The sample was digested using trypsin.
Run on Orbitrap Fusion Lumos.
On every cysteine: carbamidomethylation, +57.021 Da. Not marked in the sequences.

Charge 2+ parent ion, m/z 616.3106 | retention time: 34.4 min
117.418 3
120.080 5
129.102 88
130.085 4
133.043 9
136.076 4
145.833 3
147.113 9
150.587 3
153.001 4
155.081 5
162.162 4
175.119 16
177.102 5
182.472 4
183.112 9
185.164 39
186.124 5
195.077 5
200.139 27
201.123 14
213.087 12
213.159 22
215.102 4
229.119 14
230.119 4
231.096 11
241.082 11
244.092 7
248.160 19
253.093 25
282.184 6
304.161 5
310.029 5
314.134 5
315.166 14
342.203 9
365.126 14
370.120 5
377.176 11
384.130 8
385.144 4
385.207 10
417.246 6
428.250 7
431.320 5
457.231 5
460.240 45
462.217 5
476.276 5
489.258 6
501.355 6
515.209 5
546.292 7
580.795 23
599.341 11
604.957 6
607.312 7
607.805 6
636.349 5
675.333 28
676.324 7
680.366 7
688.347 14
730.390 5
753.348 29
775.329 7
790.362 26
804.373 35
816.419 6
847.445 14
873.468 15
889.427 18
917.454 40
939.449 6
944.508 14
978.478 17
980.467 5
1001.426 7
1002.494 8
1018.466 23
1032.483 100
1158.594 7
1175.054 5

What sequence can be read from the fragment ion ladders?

In neutral form, the 2+ precursor at m/z 616.3106 has a mass of 1230.607 Da.

y series, C-terminal end first, starting from the mass of water plus a proton (19.018):
y1 175.119: +156.101 = R
y2 304.161: +129.042 = E
y3 417.246: +113.085 = L/I
y4 546.292: +129.046 = E
y5 675.333: +129.041 = E
y6 804.373: +129.040 = E
y7 917.454: +113.081 = L/I
y8 1032.483: +115.029 = D
Step from the final y ion to the whole peptide (MH+): 199.13 = possibly A + K

b series, reading in from the N-terminus, initial value a proton (1.007):
b2 200.139: +199.132 = possibly A + K
b3 315.166: +115.027 = D
b4 428.250: +113.084 = L/I

These singly charged ions give only part of the sequence: <199.132>DLEEELER. Any L could be I.

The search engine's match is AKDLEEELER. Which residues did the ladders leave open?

- AK: calculated 199.132, observed 199.132
The whole peptide comes to 1230.609 Da, against 1230.607 measured.

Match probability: 99%
Peak annotations: 175.119 is y1+ | 304.161 is y2+ | 417.246 is y3+ | 546.292 is y4+ | 675.333 is y5+ | 804.373 is y6+ | 917.454 is y7+ | 1032.483 is y8+ | 580.795 is y9++ | 200.139 is b2+ | 315.166 is b3+ | 428.250 is b4+ | 183.112 is b2-NH3+ | 607.312 is p-H2O++